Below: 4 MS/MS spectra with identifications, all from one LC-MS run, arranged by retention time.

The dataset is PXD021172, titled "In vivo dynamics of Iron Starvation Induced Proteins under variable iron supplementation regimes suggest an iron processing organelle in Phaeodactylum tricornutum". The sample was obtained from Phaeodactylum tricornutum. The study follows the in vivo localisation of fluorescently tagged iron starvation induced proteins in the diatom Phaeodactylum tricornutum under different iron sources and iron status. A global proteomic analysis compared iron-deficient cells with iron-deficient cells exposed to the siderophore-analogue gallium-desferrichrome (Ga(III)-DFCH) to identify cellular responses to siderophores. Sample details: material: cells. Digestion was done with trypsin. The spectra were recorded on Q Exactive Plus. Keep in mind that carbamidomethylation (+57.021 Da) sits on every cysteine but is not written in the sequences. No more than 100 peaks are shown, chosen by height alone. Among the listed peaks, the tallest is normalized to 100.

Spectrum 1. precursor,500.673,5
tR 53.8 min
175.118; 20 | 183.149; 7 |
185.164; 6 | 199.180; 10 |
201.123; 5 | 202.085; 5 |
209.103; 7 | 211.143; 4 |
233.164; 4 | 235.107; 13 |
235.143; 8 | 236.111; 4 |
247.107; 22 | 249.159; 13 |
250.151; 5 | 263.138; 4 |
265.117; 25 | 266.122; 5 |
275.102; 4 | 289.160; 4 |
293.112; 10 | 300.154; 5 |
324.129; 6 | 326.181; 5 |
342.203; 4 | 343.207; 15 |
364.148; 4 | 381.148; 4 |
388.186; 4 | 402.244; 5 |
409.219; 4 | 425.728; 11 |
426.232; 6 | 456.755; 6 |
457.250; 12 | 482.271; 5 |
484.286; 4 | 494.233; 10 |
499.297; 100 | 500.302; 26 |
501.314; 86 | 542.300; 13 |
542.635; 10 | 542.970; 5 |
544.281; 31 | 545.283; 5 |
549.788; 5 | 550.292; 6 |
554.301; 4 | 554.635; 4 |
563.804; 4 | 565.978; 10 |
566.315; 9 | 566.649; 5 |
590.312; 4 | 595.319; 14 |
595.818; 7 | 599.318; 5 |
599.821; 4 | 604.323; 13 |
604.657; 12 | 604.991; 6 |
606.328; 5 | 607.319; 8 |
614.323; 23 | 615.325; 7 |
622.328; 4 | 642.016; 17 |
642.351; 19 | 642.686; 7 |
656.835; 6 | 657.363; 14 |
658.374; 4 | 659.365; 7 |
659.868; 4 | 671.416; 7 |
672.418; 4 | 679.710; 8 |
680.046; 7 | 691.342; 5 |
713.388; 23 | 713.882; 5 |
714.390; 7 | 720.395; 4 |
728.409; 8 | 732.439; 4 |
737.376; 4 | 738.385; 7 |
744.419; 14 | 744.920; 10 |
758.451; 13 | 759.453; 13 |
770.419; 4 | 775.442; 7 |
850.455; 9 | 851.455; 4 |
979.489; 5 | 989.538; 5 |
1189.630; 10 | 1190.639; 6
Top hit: GIEYLLDAHGIKPIEHVDPLNR - 99%
Mods: none
Monoisotopic mass: 2498.3282 Da
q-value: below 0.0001
Source protein: assimilatory sulfite reductase (ferredoxin) (PHATRDRAFT_24374, B7FRM6)
Location: 466-487
Marked peaks: 175.12: y1 | 289.16: y2 | 402.24: y3 | 250.15: y4(2+) | 614.32: y5 | 713.39: y6 | 850.46: y7 | 425.73: y7(2+) | 979.49: y8 | 1189.63: y10 | 595.32: y10(2+) | 659.37: y11(2+) | 744.42: y13(2+) | 542.30: y14(3+) | 565.98: y15(3+) | 604.32: y16(3+) | 642.02: y17(3+) | 679.71: y18(3+) | 300.15: b3 | 482.27: y4-17 | 266.12: internal AHG | 324.13: internal DAH | 342.20: internal LLD | 381.15: internal DAHG | 691.34: internal PIEHVD | 426.23: y7(2+) iso1 | 542.64: y14(3+) iso1 | 542.97: y14(3+) iso2 | 566.32: y15(3+) iso1 | 566.65: y15(3+) iso2 | 595.82: y10(2+) iso1 | 604.66: y16(3+) iso1 | 604.99: y16(3+) iso2 | 615.33: y5 iso1 | 642.35: y17(3+) iso1 | 642.69: y17(3+) iso2 | 659.87: y11(2+) iso1 | 680.05: y18(3+) iso1 | 714.39: y6 iso1 | 744.92: y13(2+) iso1 | 851.46: y7 iso1 | 1190.64: y10 iso1
Further peaks fit a co-eluting peptide: VYEAFYALSNPAR, 3+, precursor 500.92. Ions: 263.14: b2 | 343.21: y3 | 457.25: y4 | 544.28: y5 | 657.36: y6

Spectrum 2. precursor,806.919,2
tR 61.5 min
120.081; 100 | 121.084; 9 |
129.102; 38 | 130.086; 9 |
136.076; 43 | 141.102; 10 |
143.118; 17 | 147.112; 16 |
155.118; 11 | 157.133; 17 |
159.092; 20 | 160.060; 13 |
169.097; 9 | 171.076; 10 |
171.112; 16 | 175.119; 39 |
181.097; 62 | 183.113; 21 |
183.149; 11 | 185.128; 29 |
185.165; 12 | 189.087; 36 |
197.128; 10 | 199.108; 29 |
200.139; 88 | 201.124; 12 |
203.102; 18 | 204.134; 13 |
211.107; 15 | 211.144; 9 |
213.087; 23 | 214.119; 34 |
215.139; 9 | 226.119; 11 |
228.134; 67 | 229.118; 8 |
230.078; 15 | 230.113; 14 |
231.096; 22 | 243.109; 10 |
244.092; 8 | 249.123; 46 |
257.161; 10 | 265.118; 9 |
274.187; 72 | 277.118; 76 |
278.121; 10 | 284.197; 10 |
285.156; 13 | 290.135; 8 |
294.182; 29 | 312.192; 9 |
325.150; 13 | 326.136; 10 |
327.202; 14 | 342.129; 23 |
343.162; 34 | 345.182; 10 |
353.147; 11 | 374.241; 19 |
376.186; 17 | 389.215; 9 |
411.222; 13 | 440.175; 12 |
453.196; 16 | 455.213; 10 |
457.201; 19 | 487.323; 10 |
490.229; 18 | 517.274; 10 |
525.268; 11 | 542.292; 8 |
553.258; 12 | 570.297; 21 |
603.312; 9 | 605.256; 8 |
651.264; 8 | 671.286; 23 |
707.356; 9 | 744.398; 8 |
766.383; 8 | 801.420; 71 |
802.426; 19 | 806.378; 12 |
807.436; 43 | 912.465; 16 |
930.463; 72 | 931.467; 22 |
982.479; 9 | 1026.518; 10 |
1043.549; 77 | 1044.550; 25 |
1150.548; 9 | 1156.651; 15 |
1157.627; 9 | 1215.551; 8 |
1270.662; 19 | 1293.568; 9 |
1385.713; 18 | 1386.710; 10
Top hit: NLDNLLEGNLQDVR - 99%
Mods: none
Monoisotopic mass: 1611.8216 Da
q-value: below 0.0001
Source protein: Phosphatidylinositol-specific phospholipase C X domain-containing protein (PTTT1_LOCUS50183, A0A8J9SIT8)
Location: 261-274
Marked peaks: 175.12: y1 | 274.19: y2 | 389.22: y3 | 517.27: y4 | 744.40: y6 | 801.42: y7 | 930.46: y8 | 1043.55: y9 | 1270.66: y11 | 1385.71: y12 | 228.13: b2 | 343.16: b3 | 457.20: b4 | 570.30: b5 | 257.16: y2-17 | 912.47: y8-18 | 1026.52: y9-17 | 211.11: b2-17 | 325.15: b3-18 | 326.14: b3-17 | 440.18: b4-17 | 553.26: b5-17 | 200.14: a2 | 542.29: a5 | 285.16: internal GNL | 802.43: y7 iso1 | 931.47: y8 iso1 | 1044.55: y9 iso1 | 1386.71: y12 iso1

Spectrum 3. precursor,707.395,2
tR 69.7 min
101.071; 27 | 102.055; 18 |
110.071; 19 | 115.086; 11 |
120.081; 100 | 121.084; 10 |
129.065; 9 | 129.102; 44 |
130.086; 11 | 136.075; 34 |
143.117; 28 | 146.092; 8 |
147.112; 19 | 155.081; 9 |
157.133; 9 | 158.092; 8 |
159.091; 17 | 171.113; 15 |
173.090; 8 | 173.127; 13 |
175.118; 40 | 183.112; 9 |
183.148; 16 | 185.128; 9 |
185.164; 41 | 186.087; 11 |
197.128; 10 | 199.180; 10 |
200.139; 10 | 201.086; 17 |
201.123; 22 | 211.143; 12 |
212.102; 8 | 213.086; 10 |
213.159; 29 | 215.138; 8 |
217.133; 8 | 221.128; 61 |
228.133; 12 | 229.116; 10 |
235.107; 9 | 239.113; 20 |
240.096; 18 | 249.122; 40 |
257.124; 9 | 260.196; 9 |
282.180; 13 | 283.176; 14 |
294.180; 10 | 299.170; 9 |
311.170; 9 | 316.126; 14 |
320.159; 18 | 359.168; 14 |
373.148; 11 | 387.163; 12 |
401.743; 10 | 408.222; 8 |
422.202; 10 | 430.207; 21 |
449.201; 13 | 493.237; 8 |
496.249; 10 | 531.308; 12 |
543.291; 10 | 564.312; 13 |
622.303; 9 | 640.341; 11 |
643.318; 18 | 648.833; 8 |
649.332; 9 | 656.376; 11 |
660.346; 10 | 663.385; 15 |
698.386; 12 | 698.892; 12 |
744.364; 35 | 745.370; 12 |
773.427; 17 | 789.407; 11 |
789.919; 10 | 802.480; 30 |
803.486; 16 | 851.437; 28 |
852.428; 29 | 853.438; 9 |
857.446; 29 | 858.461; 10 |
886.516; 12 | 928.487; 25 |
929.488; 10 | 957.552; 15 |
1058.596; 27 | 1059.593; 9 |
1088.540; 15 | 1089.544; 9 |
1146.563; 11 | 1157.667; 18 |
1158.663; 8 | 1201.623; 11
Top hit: QQVTALLEGWIR - 99%
Mods: none
Monoisotopic mass: 1412.7776 Da
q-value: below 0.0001
Source protein: CCR4-Not complex component Not1 C-terminal domain-containing protein (PHATR_10354, B5Y5J2)
Location: 155-166
Marked peaks: 175.12: y1 | 531.31: y4 | 660.35: y5 | 773.43: y6 | 886.52: y7 | 957.55: y8 | 1058.60: y9 | 1157.67: y10 | 257.12: b2 | 158.09: y1-17 | 643.32: y5-17 | 239.11: b2-18 | 240.10: b2-17 | 101.07: a1 | 698.39: p-18(2+) | 102.06: imm E | 159.09: imm W | 698.89: p-18(2+) iso1 | 1059.59: y9 iso1 | 1158.66: y10 iso1

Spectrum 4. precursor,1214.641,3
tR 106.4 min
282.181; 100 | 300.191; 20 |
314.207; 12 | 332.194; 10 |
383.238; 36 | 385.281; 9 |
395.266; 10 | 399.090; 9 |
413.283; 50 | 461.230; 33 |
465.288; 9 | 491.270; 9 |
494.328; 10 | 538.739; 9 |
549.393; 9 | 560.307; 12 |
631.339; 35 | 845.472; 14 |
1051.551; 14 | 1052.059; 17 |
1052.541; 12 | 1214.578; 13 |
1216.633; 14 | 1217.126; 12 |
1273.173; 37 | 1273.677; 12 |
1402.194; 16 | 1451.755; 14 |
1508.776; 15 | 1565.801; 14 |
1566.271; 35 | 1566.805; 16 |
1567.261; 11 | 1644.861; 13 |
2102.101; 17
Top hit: VTVLVNDVEELTDIGLSEATQELEKATLAVENAK - 90%
Mods: none
Monoisotopic mass: 3640.8935 Da
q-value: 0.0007
Source protein: ATP synthase epsilon chain, chloroplastic (atpE, A0T0D1)
Location: 74-107
Marked peaks: 332.19: y3 | 461.23: y4 | 560.31: y5 | 631.34: y6 | 845.47: y8 | 1644.86: y15 | 2102.10: y20 | 1051.55: y20(2+) | 1508.78: y28(2+) | 1565.80: y29(2+) | 300.19: b3 | 413.28: b4 | 282.18: b3-18 | 395.27: b4-18 | 494.33: b5-18 | 385.28: a4 | 314.21: internal TVL | 1052.06: y20(2+) iso1